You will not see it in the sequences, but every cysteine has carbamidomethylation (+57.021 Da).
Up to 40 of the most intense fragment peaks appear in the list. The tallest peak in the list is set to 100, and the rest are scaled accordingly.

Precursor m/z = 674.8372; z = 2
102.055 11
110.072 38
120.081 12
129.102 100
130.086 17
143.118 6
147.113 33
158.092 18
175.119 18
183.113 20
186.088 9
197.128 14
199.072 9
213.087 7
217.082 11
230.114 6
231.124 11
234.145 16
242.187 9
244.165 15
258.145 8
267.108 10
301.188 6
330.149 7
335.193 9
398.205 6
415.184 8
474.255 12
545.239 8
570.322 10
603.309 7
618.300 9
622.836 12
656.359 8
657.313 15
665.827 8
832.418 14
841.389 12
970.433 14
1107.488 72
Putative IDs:
#1 LKHECGAAFTSK (high, 99%)
Modified residues: only the fixed ones; Formula: C58H93N17O18S; Monoisotopic mass: 1347.6605 Da; Error: -0.5 ppm; Explained intensity: 59%; Bonds covered: 7 of 11; Neutral mass: 1347.660 Da
Peak assignments: 147.113 = y1 | 234.145 = y2 | 335.193 = y3 | 841.389 = y8 | 970.433 = y9 | 1107.488 = y10 | 618.300 = y11^2+ | 242.187 = b2 | 129.102 = y1-18 | 130.086 = y1-17 | 545.239 = y10-18^2+ | 665.827 = precursor-18^2+ | 267.108 = internal-HE | 102.055 = imm(E) | 110.072 = imm(H) | 120.081 = imm(F)

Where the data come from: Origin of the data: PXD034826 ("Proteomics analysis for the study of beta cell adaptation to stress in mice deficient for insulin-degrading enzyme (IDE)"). Taxon: Mus musculus. Recorded for this sample: strain: NOD; material: pancreatic islets. Proteolysis: trypsin. Source instrument: timsTOF. These are deconvoluted peaks, so an ion of higher charge, the precursor included, can appear at its 1+ m/z.